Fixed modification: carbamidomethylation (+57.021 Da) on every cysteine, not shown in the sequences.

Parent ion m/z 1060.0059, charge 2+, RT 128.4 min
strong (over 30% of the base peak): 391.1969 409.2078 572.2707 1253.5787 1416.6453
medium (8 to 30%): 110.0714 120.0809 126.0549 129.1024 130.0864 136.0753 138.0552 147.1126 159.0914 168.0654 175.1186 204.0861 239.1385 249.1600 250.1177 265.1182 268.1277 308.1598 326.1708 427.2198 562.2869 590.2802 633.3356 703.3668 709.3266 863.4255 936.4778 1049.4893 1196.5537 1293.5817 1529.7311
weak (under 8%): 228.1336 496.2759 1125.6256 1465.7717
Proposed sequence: [+27.9949]-LPSTYIYGFGETEHTTFK (90%)
Modifications: formylation on the N-terminus | Formula: C99H139N21O31 | Calculated mass: 2117.9946 Da | Error: +1.3 ppm | Matched intensity: 70% | Cleavages seen: 12 of 17 | From protein: Sucrase-isomaltase, intestinal (Mgam, A0A571BF69) | Organism: Mus musculus
Fragment ions:
147.11: y1
496.28: y4
633.34: y5
863.43: y7
1049.49: y9
1196.55: y10
1253.58: y11
1416.65: y12
1529.73: y13
239.14: b2
326.17: b3
427.22: b4
590.28: b5
703.37: b6
129.10: y1-18
130.09: y1-17
308.16: b3-18
409.21: b4-18
572.27: b5-18
562.29: a5
265.12: internal TY
110.07: immonium H
120.08: immonium F
136.08: immonium Y

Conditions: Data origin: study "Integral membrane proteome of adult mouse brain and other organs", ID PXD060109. The sample was taken from Mus musculus. Experimental condition: genotype: wild type; material: intestine; extract: integral membrane fraction (carbonate-extracted); time: adult. Peptides were generated by digestion with trypsin.